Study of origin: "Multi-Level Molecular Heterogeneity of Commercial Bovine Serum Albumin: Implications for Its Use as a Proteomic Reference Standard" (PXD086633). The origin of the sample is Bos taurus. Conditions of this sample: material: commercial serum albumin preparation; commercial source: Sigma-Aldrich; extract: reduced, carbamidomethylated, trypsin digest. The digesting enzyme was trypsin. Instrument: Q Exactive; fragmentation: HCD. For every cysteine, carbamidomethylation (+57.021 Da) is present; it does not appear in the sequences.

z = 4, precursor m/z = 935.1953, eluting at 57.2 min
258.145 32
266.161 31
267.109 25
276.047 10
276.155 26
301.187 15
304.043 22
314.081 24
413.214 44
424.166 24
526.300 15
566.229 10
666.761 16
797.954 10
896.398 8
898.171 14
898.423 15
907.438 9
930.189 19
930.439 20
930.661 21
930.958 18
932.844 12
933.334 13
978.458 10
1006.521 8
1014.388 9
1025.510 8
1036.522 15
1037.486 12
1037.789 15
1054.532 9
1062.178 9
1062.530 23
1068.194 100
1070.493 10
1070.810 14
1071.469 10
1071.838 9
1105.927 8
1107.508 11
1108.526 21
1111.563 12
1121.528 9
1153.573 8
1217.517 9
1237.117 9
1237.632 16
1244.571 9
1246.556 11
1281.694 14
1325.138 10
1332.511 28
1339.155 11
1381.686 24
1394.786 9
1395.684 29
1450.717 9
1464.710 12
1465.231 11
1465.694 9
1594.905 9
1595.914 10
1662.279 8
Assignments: 276.155 y2 +EK, 413.214 y3 +H, 526.300 y4 +L, 1281.694 y10, 1394.786 y11 +I, 1594.905 y13 +SL, 797.954 y13++, 258.145 y2-H2O, 566.229 b9-NH3++, 1595.914 y13 isotope
Candidates, best first: {"CCTKPESERM[Oxidation]PCAEDYLSLILNRLCVLHEK": "60%", "anything else": "40%"}
Observed mass: 3736.752 Da